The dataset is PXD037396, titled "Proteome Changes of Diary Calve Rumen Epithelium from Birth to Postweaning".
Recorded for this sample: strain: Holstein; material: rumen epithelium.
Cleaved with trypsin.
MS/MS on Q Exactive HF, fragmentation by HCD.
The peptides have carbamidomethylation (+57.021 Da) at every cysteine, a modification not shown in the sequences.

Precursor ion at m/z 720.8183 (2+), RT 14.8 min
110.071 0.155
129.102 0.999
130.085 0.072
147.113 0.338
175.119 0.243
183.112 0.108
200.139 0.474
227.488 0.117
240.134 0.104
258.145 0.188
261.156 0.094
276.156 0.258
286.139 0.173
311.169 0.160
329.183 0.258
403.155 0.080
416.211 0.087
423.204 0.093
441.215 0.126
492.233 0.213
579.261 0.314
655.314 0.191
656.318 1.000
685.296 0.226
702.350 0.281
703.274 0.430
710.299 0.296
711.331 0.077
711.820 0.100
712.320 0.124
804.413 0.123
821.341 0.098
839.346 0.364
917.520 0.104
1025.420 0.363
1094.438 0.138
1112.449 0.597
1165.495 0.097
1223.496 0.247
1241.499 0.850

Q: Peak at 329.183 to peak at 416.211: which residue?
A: The residue matching the gap of 87.028 is serine (S), residue mass 87.032.

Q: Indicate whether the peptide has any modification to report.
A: No, none to report.

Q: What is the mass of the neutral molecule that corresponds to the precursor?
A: 1439.622 Da, found by subtracting 1.00728 from the m/z and multiplying the difference by 2.

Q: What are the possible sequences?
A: AKESWEMSSEEK
Certainty: secure, 99%

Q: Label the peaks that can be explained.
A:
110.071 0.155 unknown
129.102 0.999 y1-H2O
130.085 0.072 y1-NH3
147.113 0.338 y1
175.119 0.243 unknown
183.112 0.108 b2-NH3
200.139 0.474 b2
227.488 0.117 unknown
240.134 0.104 unknown
258.145 0.188 y2-H2O
261.156 0.094 unknown
276.156 0.258 y2
286.139 0.173 unknown
311.169 0.160 b3-H2O
329.183 0.258 b3
403.155 0.080 unknown
416.211 0.087 b4
423.204 0.093 unknown
441.215 0.126 unknown
492.233 0.213 y4
579.261 0.314 y5
655.314 0.191 unknown
656.318 1.000 unknown
685.296 0.226 y11++
702.350 0.281 unknown
703.274 0.430 unknown
710.299 0.296 y6
711.331 0.077 unknown
711.820 0.100 parent-H2O++
712.320 0.124 parent-NH3++
804.413 0.123 unknown
821.341 0.098 y7-H2O
839.346 0.364 y7
917.520 0.104 unknown
1025.420 0.363 y8
1094.438 0.138 y9-H2O
1112.449 0.597 y9
1165.495 0.097 b10
1223.496 0.247 y10-H2O
1241.499 0.850 y10

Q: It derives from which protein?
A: Peptidyl-prolyl cis-trans isomerase FKBP4 (FKBP4, Q9TRY0), residues 255 to 266.

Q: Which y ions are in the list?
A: y1, y2, y4, y5, y6, y7, y8, y9, y10 and y11.

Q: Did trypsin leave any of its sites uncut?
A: 1; cleavage was missed after K2.